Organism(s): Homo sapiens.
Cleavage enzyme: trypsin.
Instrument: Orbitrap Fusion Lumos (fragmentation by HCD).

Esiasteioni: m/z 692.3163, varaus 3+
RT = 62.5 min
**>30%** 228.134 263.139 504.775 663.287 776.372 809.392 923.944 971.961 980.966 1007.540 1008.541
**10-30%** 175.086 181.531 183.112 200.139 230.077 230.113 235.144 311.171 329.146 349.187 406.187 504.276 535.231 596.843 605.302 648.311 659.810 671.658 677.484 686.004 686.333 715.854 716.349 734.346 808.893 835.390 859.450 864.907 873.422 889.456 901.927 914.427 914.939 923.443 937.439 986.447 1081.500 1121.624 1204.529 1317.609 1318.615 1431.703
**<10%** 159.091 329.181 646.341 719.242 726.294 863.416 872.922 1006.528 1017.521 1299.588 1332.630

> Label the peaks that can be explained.
406.187 y3; 535.231 y4; 663.287 y5; 776.372 y6; 889.456 y7; 1017.521 y8; 1332.630 y11; 1431.703 y12; 716.349 y12(2+); 923.443 y16(2+); 230.077 b2; 329.146 b3; 1299.588 b12; 864.907 y15-H2O(2+); 914.427 y16-H2O(2+); 914.939 y16-NH3(2+); 971.961 y17-NH3(2+); 726.294 b7-NH3

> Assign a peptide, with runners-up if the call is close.
DNVGEEVDAEQLIQEAC(cam)R
Confidence in the match: near certain, 99%

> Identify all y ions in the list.
y3, y4, y5, y6, y7, y8, y11, y12 and y16.

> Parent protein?
Deoxynucleotidyltransferase terminal-interacting protein 1 (DNTTIP1, Q9H147), residues 102 to 119.